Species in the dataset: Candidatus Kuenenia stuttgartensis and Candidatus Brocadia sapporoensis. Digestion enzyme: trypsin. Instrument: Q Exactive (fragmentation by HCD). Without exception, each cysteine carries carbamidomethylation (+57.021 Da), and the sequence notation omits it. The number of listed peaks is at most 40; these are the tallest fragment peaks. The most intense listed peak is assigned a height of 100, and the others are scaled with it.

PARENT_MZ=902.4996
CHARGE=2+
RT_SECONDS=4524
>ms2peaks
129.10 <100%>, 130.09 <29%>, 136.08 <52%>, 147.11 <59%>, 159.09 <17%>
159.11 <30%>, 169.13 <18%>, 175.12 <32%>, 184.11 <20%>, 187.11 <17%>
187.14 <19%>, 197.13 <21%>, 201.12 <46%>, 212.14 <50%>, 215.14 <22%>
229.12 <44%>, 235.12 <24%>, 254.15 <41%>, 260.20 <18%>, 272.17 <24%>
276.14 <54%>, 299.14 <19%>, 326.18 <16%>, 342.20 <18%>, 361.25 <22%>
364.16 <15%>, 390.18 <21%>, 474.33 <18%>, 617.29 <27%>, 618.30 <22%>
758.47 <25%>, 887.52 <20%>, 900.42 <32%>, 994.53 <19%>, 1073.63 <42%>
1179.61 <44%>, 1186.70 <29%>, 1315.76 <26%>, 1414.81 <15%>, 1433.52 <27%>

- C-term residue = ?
  The residue is lysine (K).

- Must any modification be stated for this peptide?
  Yes (oxidation on M1).

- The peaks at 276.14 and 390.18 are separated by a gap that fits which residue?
  The match is asparagine (N): gap 114.04, residue mass 114.04.

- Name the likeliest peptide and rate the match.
  1. M(ox)KNVELSVEGNILTIK | very strong

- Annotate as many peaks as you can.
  {"y1+": 147.11, "y2+": 260.20, "y3+": 361.25, "y4+": 474.33, "y7+": 758.47, "y8+": 887.52, "y10+": 1073.63, "y11+": 1186.70, "y12+": 1315.76, "y13+": 1414.81, "b2+": 276.14, "b3+": 390.18, "y1-H2O+": 129.10, "y1-NH3+": 130.09, "b2-CH4SO+": 212.14, "internal VEL": 342.20}

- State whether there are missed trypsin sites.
  Count: 1. Location: after K2.

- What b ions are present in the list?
  b2 and b3.

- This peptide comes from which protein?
  Uncharacterized protein (KsCSTR_14300, Q1Q1A6, Kuenenia stuttgartiensis), residues 1 to 16.

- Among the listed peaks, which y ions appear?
  y1, y2, y3, y4, y7, y8, y10, y11, y12 and y13.